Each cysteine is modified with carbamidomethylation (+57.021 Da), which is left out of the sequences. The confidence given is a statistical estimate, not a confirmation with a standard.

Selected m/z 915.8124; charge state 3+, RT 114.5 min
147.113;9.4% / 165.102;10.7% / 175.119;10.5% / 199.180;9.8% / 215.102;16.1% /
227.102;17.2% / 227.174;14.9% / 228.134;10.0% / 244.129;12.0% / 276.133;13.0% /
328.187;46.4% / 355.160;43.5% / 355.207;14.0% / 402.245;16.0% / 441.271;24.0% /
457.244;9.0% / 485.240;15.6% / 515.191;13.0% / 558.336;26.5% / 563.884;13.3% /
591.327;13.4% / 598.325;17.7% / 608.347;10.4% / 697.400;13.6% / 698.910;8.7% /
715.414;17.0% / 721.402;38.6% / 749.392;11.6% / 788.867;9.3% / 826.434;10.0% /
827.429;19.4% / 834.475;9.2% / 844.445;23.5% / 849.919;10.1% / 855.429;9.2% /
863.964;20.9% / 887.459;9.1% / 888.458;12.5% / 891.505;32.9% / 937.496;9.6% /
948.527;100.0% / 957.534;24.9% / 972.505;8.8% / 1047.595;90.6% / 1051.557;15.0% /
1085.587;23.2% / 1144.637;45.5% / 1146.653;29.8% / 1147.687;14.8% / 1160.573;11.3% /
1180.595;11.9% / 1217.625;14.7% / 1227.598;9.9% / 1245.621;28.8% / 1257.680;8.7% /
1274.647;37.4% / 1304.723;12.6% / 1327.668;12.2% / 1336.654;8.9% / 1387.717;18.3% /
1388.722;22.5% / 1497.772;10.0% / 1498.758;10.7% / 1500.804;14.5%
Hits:
- EPIYLVEIQCPEQVVGGIYGVLNR (almost certain)
PTMs: only the fixed ones | Chemical formula: C124H197N31O37S | Calculated mass: 2744.4207 Da | Matched intensity: 52% | Bonds covered: 14 of 23 | Source protein: Elongation factor 2 (EEF2, P13639) | Taxon: Homo sapiens | Precursor neutral mass: 2744.415 Da
Matched peaks:
147.113;9.4% unknown / 165.102;10.7% unknown / 175.119;10.5% y1 / 199.180;9.8% unknown / 215.102;16.1% unknown /
227.102;17.2% b2 / 227.174;14.9% unknown / 228.134;10.0% QV internal / 244.129;12.0% unknown / 276.133;13.0% unknown /
328.187;46.4% unknown / 355.160;43.5% PEQ internal / 355.207;14.0% unknown / 402.245;16.0% y3 / 441.271;24.0% unknown /
457.244;9.0% unknown / 485.240;15.6% b4-H2O / 515.191;13.0% QCPE internal / 558.336;26.5% y5 / 563.884;13.3% unknown /
591.327;13.4% unknown / 598.325;17.7% b5-H2O / 608.347;10.4% unknown / 697.400;13.6% b6-H2O / 698.910;8.7% unknown /
715.414;17.0% unknown / 721.402;38.6% y6 / 749.392;11.6% unknown / 788.867;9.3% unknown / 826.434;10.0% b7-H2O /
827.429;19.4% unknown / 834.475;9.2% y7 / 844.445;23.5% b7 / 849.919;10.1% unknown / 855.429;9.2% unknown /
863.964;20.9% unknown / 887.459;9.1% unknown / 888.458;12.5% unknown / 891.505;32.9% y8 / 937.496;9.6% unknown /
948.527;100.0% y9 / 957.534;24.9% b8 / 972.505;8.8% unknown / 1047.595;90.6% y10 / 1051.557;15.0% unknown /
1085.587;23.2% b9 / 1144.637;45.5% unknown / 1146.653;29.8% y11 / 1147.687;14.8% unknown / 1160.573;11.3% unknown /
1180.595;11.9% unknown / 1217.625;14.7% a10 / 1227.598;9.9% b10-H2O / 1245.621;28.8% b10 / 1257.680;8.7% y12-NH3 /
1274.647;37.4% unknown / 1304.723;12.6% unknown / 1327.668;12.2% unknown / 1336.654;8.9% unknown / 1387.717;18.3% unknown /
1388.722;22.5% unknown / 1497.772;10.0% unknown / 1498.758;10.7% unknown / 1500.804;14.5% y14

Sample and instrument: The sample was taken from Homo sapiens. Experimental condition: strain: NB4; material: cells; medium: RPMI-1640; method: label-free nanoLC-MS/MS, Q Exactive, Top10 HCD. Acquired with HCD fragmentation.